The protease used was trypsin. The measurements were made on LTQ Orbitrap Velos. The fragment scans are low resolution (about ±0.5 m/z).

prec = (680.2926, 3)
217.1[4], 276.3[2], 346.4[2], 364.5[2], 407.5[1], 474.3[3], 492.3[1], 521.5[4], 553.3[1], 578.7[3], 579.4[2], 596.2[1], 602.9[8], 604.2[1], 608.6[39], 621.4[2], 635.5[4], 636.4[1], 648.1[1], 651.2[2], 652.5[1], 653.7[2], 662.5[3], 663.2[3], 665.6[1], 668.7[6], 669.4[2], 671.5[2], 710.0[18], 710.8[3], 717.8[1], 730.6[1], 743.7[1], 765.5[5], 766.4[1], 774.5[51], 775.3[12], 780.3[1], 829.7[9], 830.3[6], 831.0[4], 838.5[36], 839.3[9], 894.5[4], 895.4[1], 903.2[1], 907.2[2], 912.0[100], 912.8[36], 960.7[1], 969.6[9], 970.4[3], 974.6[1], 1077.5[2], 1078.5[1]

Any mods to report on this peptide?
Yes, record methylthio (MMTS) blocking on C6.

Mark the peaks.
| m/z | ion |
|---|---|
| 521.5 | y8²⁺ |
| 578.7 | y9²⁺ |
| 635.5 | y10²⁺ |
| 710.0 | y11²⁺ |
| 774.5 | y12²⁺ |
| 838.5 | y13²⁺ |
| 912.0 | y14²⁺ |
| 608.6 | y14³⁺ |
| 969.6 | y15²⁺ |
| 217.1 | b2 |
| 765.5 | y12-H2O²⁺ |
| 474.3 | b4-H2O |
| 829.7 | y13-H2O²⁺ or y13-NH3²⁺ |

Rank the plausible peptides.
TDFQEC[Methylthio]IDMMKEDFIK
How sure: almost certain

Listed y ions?
y8, y9, y10, y11, y12, y13, y14 and y15.

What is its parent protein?
Ribosome-recycling factor, mitochondrial (BEMITA_LOCUS3565, A0A9P0A678), residues 99 to 114.

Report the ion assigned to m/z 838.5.
m/z 838.5 is assigned as y13²⁺, that is, the last 13 residues (QECIDMMKEDFIK), charge 2+.